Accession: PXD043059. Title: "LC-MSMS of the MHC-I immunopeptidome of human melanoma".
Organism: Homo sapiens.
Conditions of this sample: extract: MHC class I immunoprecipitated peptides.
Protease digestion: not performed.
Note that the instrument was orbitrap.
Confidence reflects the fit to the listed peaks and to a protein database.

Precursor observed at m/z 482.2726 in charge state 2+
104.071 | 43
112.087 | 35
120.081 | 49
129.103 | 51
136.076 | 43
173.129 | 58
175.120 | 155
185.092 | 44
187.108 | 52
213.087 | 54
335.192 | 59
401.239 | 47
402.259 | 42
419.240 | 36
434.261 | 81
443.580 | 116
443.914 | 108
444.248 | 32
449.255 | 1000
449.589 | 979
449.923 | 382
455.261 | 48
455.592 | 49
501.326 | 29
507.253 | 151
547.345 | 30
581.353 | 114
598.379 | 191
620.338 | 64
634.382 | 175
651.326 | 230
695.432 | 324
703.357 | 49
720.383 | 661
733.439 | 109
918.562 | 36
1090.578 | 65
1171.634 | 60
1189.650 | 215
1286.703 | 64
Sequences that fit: {"ETVSIVTSK": "very likely"}
Modifications: none
Calculated mass: 962.5284 Da
Mass error: +2.3 ppm
Explained intensity: 9%
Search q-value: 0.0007
Organism: Homo sapiens
Neutral mass: 962.531 Da
Order not shown by the fragments: E1-T2, T7-K9
Peak identities:
335.192  y(3)
434.261  y(4)
547.345  y(5)
634.382  y(6)
733.439  y(7)
129.103  y(1)-H2O
213.087  b(2)-H2O